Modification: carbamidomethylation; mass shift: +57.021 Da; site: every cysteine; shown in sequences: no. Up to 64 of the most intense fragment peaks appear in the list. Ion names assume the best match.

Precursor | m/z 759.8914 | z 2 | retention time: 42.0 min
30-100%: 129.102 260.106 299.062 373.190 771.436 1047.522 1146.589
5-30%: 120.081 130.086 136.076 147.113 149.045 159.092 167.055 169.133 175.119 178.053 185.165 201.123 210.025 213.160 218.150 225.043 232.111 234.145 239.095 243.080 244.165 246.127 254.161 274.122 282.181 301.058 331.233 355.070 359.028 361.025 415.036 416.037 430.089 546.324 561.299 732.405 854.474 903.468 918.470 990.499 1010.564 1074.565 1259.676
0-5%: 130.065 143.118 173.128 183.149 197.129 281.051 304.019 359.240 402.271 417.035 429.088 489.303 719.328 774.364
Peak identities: 147.113 y1 +K, 218.150 y2 +A, 331.233 y3 +I, 402.271 y4 +A, 489.303 y5 +S, 546.324 y6 +G, 732.405 y7 +W, 903.468 y9 +GN, 990.499 y10 +S, 1047.522 y11 +G, 1146.589 y12 +V, 1259.676 y13 +I, 260.106 b2 +VC, 373.190 b3 +I, 129.102 y1-H2O, 130.086 y1-NH3, 201.123 y2-NH3, 232.111 a2, 185.165 internal-IV-CO, 213.160 internal-IV, 246.127 internal-CI-CO, 274.122 internal-CI, 159.092 Imm-W
Best hit: VCIVGSGNWGSAIAK 0.99
Modified residues: only the fixed ones
Chemical formula: C66H107N19O20S
Precursor mass error: +1.4 ppm
Intensity explained: 51%
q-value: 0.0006

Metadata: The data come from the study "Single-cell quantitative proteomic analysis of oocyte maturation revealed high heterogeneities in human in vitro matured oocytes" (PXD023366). The sample under study is from Homo sapiens. Recorded for this sample: material: oocyte (single cell); time: metaphase II; treatment: in vivo maturation. Cleaved with trypsin. Mass spectrometer: Q Exactive HF. Fragmentation method: HCD.